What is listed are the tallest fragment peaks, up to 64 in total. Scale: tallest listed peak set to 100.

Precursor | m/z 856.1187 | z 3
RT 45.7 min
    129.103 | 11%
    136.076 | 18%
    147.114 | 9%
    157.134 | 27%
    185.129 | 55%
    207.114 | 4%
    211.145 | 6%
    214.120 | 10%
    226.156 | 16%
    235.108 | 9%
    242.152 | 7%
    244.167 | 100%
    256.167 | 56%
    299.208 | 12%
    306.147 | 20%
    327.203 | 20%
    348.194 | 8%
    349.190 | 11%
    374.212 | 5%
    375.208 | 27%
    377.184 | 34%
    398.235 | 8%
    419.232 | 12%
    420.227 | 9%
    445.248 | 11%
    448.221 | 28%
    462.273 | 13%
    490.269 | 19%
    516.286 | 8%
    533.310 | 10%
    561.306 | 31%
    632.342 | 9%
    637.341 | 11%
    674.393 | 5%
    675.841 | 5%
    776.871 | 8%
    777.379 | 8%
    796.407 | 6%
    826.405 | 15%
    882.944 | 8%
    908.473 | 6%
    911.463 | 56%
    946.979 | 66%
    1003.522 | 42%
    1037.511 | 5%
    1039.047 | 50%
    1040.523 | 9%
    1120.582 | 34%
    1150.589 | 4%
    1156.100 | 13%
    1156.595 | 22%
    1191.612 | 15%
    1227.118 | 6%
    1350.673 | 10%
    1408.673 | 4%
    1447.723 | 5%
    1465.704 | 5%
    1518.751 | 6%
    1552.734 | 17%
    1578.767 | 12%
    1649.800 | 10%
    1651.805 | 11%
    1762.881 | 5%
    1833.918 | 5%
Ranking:
1) IAAAYAIAGLVSDAELERDYVMPK - high, 99%
Mass error: +7.6 ppm
Cleavages seen: 20 of 23
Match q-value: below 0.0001
Organism: Acididesulfobacillus acetoxydans
Precursor neutral mass: 2565.334 Da
Order not shown by the fragments: A14-E15, R18-D19, Y20-V21
Fragment assignments: 244.167 y2, 946.979 y17++, 911.463 y16++, 256.167 b3, 185.129 b2, 1039.047 y19++, 1003.522 y18++, 377.184 internal-AAAY, 1120.582 y20++, 561.306 b6, 157.134 a2, 375.208 y3, 1156.595 y21++ M+1, 327.203 b4, 306.147 internal-AAY, 490.269 b5, 136.076 Y immonium, 1552.734 y13, 226.156 y2-H2O, 1191.612 y22++, 826.405 y14++, 1156.100 y21++, 462.273 a5, 299.208 a4, 419.232 internal-AYAI, 1651.805 y14, 129.103 y1-H2O, 637.341 y5, 214.120 internal-AAA, 1350.673 y11, 533.310 a6, 235.108 internal-AY, 147.114 y1, 777.379 y13++ M+1, 348.194 internal-YAI, 882.944 y15++, 776.871 y13++, 242.152 internal-IAG, 1227.118 y23++, 908.473 y7, 1465.704 y12, 675.841 y11++, 674.393 b7, 1037.511 y8, 1150.589 y9, 207.114 internal-AY-CO

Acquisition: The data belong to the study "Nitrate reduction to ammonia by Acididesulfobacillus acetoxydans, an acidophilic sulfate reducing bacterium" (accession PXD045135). Taxon: Acididesulfobacillus acetoxydans. Sample conditions: strain: DSM 29876; material: cells; medium: anoxic basal medium with glycerol and yeast extract; time: mid-exponential phase; treatment: nitrate as electron acceptor (20 mM nitrate). The sample was digested using trypsin. Which instrument and fragmentation? Orbitrap Exploris 480 and HCD.